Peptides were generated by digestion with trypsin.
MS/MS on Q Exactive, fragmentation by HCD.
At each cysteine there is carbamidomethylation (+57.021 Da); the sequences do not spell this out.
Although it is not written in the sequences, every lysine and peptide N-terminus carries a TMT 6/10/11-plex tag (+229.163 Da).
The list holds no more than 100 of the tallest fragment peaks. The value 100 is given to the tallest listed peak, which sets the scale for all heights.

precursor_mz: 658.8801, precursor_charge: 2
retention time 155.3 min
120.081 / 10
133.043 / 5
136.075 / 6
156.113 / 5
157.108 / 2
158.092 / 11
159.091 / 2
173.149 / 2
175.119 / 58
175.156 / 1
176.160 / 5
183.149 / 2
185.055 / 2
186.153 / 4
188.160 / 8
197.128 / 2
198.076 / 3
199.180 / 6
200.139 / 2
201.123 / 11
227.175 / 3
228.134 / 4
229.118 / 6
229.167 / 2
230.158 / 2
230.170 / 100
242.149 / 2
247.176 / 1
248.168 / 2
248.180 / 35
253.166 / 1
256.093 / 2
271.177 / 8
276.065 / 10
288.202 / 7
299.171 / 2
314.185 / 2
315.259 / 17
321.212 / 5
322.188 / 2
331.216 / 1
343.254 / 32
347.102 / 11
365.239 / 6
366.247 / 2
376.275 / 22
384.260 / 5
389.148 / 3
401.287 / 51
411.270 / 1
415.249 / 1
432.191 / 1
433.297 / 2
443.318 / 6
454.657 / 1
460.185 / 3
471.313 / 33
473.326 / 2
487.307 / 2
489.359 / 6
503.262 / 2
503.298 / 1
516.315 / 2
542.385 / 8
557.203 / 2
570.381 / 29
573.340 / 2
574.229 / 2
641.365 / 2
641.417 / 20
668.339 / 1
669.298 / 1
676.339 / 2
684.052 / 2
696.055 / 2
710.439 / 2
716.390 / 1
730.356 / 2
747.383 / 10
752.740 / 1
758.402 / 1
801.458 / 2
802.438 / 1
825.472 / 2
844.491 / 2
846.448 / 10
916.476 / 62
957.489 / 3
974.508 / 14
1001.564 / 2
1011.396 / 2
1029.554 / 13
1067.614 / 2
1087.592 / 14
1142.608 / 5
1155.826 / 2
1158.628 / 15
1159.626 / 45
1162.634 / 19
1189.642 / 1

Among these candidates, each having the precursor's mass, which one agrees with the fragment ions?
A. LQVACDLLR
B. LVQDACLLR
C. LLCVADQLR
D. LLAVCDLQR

The answer is A, LQVACDLLR. How many b and y ions match? 14 for A, 9 for B, 5 for C and 3 for D.

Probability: 0.99
Peak annotations: 175.119 = y1; 288.202 = y2; 401.287 = y3; 516.315 = y4; 676.339 = y5; 747.383 = y6; 846.448 = y7; 974.508 = y8; 343.254 = b1; 471.313 = b2; 570.381 = b3; 641.417 = b4; 916.476 = b6; 1029.554 = b7; 157.108 = y1-H2O; 158.092 = y1-NH3; 271.177 = y2-NH3; 384.260 = y3-NH3; 730.356 = y6-NH3; 957.489 = y8-NH3; 315.259 = a1; 443.318 = a2; 542.385 = a3; 1001.564 = a7; 199.180 = int LL-CO; 200.139 = int QV-CO; 201.123 = int DL-CO; 227.175 = int LL; 228.134 = int QV; 229.118 = int DL; 276.065 = int CD; 299.171 = int QVA; 347.102 = int ACD; 389.148 = int CDL; 460.185 = int ACDL; 133.043 = immonium C(cam); 230.170 = whole tag